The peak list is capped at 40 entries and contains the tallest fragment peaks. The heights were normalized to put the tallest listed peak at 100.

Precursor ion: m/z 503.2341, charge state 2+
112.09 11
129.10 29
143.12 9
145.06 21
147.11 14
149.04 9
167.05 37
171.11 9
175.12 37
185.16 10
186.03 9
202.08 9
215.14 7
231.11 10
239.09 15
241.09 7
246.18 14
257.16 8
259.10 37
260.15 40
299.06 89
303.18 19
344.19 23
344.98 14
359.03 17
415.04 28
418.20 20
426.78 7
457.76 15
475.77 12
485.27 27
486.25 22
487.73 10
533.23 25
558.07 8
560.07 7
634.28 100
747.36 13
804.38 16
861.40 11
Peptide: SGGGITDDAGR
How sure: 0.99
Competing matches: none
Theoretical neutral mass: 1004.4523 Da; Share of listed intensity explained: 41%; Protein match: protein disulfide-isomerase (PDIL2-1, A0A2B4T1J6); Protein positions: 251-261; Protein's organism: Stylophora pistillata; Residues whose order the peaks leave open: S1-G2, A9-G10
Labelled peaks:
m/z 112.09: imm(R-NH3)
m/z 145.06: b2+
m/z 175.12: y1+
m/z 202.08: b3+
m/z 231.11: a4+
m/z 241.09: b4-H2O+
m/z 259.10: b4+
m/z 303.18: y3+
m/z 418.20: y4+
m/z 533.23: y5+
m/z 634.28: y6+
m/z 747.36: y7+
m/z 804.38: y8+
m/z 861.40: y9+

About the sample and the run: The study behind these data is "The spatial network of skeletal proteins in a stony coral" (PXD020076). The sample was prepared from Stylophora pistillata. Conditions of this sample: material: skeleton (cleaned skeletal powder); treatment: BS3 cross-linking; extract: EDTA-insoluble skeletal organic matrix. Digestion: trypsin. Mass spectrometer: Q Exactive HF.